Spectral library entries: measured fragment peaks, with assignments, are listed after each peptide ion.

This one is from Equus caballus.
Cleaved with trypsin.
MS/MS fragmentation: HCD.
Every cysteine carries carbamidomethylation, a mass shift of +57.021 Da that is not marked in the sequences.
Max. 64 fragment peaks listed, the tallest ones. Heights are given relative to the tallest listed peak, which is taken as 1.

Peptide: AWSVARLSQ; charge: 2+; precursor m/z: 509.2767
106.643|0.082
106.654|0.093
110.072|0.161
120.081|0.600
129.103|0.565
130.050|0.301 y1-NH3
130.065|0.277
132.081|0.258
136.076|0.251
147.077|0.213 y1
147.114|0.173
152.830|0.094
159.093|0.109 Imm-W
159.112|0.122
173.129|0.119
175.119|0.169
187.087|0.435
187.145|0.136
201.123|0.106
210.027|0.196
217.133|0.113
226.841|0.875
226.872|0.235
227.248|0.119
230.128|0.290 a2
234.108|0.115 y2
244.165|0.166
244.213|0.197
258.123|0.216 b2
299.934|0.289
300.917|0.703
574.333|0.255 y5
673.404|0.251 y6
760.431|1.000 y7
762.694|0.104
898.473|0.103
Est. probability: 99%